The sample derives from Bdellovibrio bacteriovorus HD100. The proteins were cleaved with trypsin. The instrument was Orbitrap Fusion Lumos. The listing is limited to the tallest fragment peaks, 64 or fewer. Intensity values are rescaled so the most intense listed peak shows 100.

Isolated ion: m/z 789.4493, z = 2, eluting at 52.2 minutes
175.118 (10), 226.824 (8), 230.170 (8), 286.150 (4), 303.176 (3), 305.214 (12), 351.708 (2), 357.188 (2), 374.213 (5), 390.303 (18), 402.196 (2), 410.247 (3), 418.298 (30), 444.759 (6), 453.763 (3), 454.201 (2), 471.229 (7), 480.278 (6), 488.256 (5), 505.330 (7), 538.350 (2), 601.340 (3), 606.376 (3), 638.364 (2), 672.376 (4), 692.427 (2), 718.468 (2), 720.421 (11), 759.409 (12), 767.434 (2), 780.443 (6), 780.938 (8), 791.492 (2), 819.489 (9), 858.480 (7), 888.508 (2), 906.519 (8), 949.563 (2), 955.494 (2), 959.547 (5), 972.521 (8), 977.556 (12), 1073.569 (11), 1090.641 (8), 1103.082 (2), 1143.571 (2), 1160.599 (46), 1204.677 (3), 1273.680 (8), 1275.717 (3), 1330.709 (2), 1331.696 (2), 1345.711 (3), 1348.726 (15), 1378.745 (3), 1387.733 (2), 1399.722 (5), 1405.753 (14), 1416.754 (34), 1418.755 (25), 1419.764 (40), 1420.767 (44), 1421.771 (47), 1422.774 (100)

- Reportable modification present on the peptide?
  Yes; a TMTpro tag on the N-terminus.

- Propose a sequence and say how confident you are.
  [TMTpro]-ISTNVSAINAQR (firm)

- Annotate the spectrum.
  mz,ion
175.118,y1
286.150,y2-NH3
303.176,y2
305.214,tag ion
357.188,y3-NH3
374.213,y3
390.303,a1
402.196,STNV internal
418.298,b1
471.229,y4-NH3
488.256,y4
505.330,b2
601.340,y5
606.376,b3
672.376,y6
692.427,a4
720.421,b4
759.409,y7
780.443,precursor-H2O^2
780.938,precursor-NH3^2
791.492,a5
819.489,b5
858.480,y8
888.508,b6-H2O
906.519,b6
949.563,a7
955.494,y9-NH3
959.547,b7-H2O
972.521,y9
977.556,b7
1073.569,y10
1090.641,b8
1143.571,y11-NH3
1160.599,y11
1204.677,b9
1275.717,b10

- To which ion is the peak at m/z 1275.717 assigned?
  Peak m/z 1275.717 -> b10: the first 10 residues (ISTNVSAINA), charge 1+.

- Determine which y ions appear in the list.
  y1, y2, y3, y4, y5, y6, y7, y8, y9, y10 and y11.

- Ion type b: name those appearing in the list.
  b1, b2, b3, b4, b5, b6, b7, b8, b9 and b10.

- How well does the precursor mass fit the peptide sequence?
  With a calculated m/z of 789.4502, the error comes to -1.1 ppm.